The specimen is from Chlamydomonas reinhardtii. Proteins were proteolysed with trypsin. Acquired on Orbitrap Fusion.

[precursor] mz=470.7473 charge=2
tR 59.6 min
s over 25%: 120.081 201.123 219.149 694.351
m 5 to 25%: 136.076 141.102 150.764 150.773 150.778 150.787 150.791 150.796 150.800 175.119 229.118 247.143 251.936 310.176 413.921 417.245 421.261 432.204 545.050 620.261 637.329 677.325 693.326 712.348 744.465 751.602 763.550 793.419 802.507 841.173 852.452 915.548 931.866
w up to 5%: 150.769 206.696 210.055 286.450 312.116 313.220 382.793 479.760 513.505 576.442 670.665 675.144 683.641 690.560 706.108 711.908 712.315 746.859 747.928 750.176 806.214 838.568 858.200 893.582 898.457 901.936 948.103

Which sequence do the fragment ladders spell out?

Given a precursor m/z of 470.7473 and a charge of 2+, the neutral mass equals 939.480 Da.

The y ions, taken from the C-terminus, build up from water plus a proton (19.018):
y1 175.119: +156.101 = R
y3 417.245: +242.126 = tentatively E + L/I, or K + N, order unknown
y(n) 694.351: +277.106 = tentatively N + Y, order unknown
y(n) 793.419: +99.068 = V
Step from the final y ion to the whole peptide (MH+): 147.07 = F

The b series goes from the N-terminus, and its starting value is a proton (1.007):
b2 247.143: +246.136 = tentatively F + V, order unknown
b(n) 637.329: +390.186 = an unread stretch
The gap from the last b ion to the whole peptide (MH+, less water) is 285.15, which corresponds to tentatively E + R, or V + W, order unknown

The complement of y 417.245 lies 113.08 from b 637.329: L/I
The complement of y 175.119 lies 129.05 from b 637.329: E

Sequence with mass gaps: FV[gap 277.106]LER. Read L as L or I.

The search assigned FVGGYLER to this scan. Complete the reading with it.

277.106 Da is GGY, whose residues add up to 277.106.
Whole peptide: calculated 939.481 Da, measured 939.480.

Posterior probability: 0.98
Marked peaks:
ion	m/z
immonium F	120.08
immonium Y	136.08
y1+	175.12
a2+	219.15
b2+	247.14
y3+	417.25
b6+	637.33
y6-NH3+	677.33
y6+	694.35
y7+	793.42